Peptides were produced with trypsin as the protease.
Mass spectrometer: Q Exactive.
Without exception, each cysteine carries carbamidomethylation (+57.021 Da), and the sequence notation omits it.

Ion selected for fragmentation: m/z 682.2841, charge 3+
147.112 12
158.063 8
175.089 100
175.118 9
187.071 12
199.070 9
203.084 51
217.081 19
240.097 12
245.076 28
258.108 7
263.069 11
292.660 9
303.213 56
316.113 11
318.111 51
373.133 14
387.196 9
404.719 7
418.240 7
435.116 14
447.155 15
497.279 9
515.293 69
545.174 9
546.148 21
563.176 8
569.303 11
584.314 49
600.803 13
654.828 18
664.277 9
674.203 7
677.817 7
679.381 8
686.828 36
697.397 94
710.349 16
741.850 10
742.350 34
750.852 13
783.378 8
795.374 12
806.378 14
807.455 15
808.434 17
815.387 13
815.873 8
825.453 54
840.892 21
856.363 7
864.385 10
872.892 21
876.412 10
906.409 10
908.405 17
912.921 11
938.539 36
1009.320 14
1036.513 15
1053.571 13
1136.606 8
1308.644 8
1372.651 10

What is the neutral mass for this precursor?
2043.830 Da, i.e. (m/z − 1.00728) × 3.

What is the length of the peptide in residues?
Its length is 17 residues.

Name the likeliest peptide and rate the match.
MADEQGDM[Oxidation]DLQIS[Phospho]PDRK
Reliability: 99%

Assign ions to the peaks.
175.089 = a2; 697.397 = y6-H3PO4; 515.293 = y4; 303.213 = y2; 825.453 = y7-H3PO4; 203.084 = b2; 318.111 = b3; 584.314 = y5-H3PO4; 686.828 = y12-H3PO4++; 938.539 = y8-H3PO4; 245.076 = int. DE; 872.892 = y15-H3PO4++; 217.081 = int. DE-CO; 908.405 = y16-H3PO4++; 1036.513 = y8; 447.155 = b4; 373.133 = int. DEQ; 1009.320 = b9; 435.116 = int. GDM[Oxidation]D; 1053.571 = y9-H3PO4; 750.852 = y13-H3PO4++; 600.803 = y10-H3PO4++; 240.097 = int. EQ-H2O; 795.374 = y6; 187.071 = int. AD; 147.112 = y1; 316.113 = int. ADE; 263.069 = int. DM[Oxidation]; 906.409 = y7-NH3; 1372.651 = y12-H3PO4; 664.277 = y5-H2O; 497.279 = y4-H2O; 292.660 = y5-H3PO4++; 258.108 = int. EQ; 418.240 = y3

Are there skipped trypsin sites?
1, after R16.

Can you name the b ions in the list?
b2, b3, b4 and b9.

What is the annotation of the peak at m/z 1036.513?
It is y8 at m/z 1036.513: the last 8 residues (LQISPDRK), charge 1+.

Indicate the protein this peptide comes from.
Ankyrin 2 (ANK2, F7H4E8, Macaca mulatta), residues 2111 to 2127 (other genes whose proteins hold it: 1).